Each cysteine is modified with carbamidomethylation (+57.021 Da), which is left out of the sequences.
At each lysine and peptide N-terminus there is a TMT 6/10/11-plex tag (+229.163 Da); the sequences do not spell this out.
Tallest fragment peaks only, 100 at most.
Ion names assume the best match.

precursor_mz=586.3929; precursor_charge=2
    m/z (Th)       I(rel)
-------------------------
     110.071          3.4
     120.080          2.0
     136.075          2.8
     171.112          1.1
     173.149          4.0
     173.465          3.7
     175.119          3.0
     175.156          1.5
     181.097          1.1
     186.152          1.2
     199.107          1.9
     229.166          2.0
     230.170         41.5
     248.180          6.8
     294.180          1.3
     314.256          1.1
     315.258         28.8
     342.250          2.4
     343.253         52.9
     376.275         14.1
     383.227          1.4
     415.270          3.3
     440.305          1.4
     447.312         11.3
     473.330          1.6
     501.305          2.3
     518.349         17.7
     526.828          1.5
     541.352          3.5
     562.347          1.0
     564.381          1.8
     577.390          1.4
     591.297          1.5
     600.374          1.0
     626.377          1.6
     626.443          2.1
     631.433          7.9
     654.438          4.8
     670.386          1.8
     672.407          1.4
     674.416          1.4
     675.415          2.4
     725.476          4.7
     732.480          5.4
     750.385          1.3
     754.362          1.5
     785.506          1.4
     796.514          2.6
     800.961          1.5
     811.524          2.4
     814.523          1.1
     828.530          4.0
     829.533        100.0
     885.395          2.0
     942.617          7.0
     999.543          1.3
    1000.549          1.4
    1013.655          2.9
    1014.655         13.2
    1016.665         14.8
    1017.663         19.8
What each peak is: 376.28 (y1 +K), 447.31 (y2 +A), 518.35 (y3 +A), 631.43 (y4 +I), 732.48 (y5 +T), 829.53 (y6 +P), 415.27 (y6++), 343.25 (b1 +L), 440.31 (b2 +P), 541.35 (b3 +T), 654.44 (b4 +I), 725.48 (b5 +A), 796.51 (b6 +A), 811.52 (y6-H2O), 315.26 (a1), 626.44 (a4), 577.39 (p-H2O++), 171.11 (PT-CO internal), 181.10 (PT-H2O internal), 199.11 (PT internal), 383.23 (PTIA internal), 230.17 (tag ion)
Proposed peptide: LPTIAAK
Probability correct: 99%
Modified residues: only the fixed ones | Formula: C49[13C]8H100N10[15N]2O13 | Calculated monoisotopic mass: 1170.7742 Da | Precursor mass error: -2.5 ppm | Backbone bonds with an ion: 6 of 6 | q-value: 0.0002 | Order not shown by the fragments: none

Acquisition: Species sampled: Thermochaetoides thermophila. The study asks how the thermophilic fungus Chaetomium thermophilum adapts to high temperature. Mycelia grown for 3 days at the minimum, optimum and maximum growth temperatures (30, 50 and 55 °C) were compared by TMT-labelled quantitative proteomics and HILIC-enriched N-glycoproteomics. Sample details: strain: CGMCC 3.17990; material: mycelium; medium: CCM medium; time: 3 days growth; temperature: 30, 50 and 55 °C mixed in one TMT set; fraction: 9. Enzyme used for proteolysis: trypsin. The instrument in this experiment was Q Exactive Plus; ions were fragmented by HCD.